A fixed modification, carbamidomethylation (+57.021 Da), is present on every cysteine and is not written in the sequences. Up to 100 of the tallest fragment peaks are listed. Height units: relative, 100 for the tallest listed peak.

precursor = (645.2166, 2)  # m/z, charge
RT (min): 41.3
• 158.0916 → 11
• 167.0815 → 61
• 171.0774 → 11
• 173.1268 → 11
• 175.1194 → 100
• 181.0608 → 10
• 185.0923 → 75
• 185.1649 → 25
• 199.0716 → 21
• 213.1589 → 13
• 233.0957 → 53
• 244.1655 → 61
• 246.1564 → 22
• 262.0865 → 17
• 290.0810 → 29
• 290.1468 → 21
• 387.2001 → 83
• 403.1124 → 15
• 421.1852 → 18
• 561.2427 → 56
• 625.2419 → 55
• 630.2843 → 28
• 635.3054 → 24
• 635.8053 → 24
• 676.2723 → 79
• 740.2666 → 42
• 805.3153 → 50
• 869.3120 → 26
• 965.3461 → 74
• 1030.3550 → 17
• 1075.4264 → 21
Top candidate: EMCEDGM[+15.9949]MDR (0.90) / EMCEDGMM[+15.9949]DR (0.05)
The site of the modification is ambiguous.
Mods: oxidation on M7 | Elemental formula: C46H76N14O21S4 | Monoisotopic mass: 1288.4192 Da | Measured neutral mass: 1288.419 Da | Order not shown by the fragments: E1-C3, G6-M7
Peak annotations, assuming the first: 158.09 is y1-NH3 | 175.12 is y1 | 233.10 is a2 | 290.15 is y2 | 403.11 is b3-H2O | 421.19 is y3 | 561.24 is y5-CH4SO | 625.24 is y5 | 676.27 is y6-CH4SO | 740.27 is y6 | 805.32 is y7-CH4SO | 869.31 is y7 | 965.35 is y8-CH4SO

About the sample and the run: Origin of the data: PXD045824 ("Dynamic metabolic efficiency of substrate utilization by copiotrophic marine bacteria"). Species in the dataset: Alteromonas macleodii and Ruegeria pomeroyi DSS-3. Sample conditions: strain: DSS-3; material: cells; medium: acetate. Proteins were subjected to digestion with trypsin. Measured on Orbitrap Fusion.